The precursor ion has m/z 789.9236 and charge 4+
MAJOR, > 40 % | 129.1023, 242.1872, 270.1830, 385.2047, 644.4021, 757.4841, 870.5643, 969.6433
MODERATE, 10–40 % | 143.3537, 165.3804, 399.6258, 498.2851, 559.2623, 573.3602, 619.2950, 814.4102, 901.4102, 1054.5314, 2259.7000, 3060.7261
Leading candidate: [Carbamidomethyl]-VLC[Carbamidomethyl]ELADLQDKEVGDGTTSVVIIAAELLK, 25%
Neutral mass: 3155.665 Da
Peaks accounted for:
a_1	129.1023
a_2	242.1872
b_2	270.1830
b_4	559.2623
y_5	573.3602
y_6	644.4021
y_7	757.4841
b_14 2+	814.4102
y_8	870.5643
y_9	969.6433

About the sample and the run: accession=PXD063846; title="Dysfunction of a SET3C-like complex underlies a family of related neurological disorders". Sample source (organism): Mus musculus. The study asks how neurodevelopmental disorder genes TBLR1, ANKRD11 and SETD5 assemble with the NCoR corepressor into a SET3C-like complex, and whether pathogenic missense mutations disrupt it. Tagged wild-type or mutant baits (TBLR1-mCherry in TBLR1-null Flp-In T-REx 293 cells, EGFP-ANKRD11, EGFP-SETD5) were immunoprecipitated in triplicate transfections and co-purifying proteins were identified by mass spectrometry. Conditions of this sample: strain: Flp-In T-REx 293; material: cells; genotype: TBLR1 knockout; treatment: bait: wild-type TBLR1-mCherry. Proteins were digested with trypsin. Dissociation method: HCD.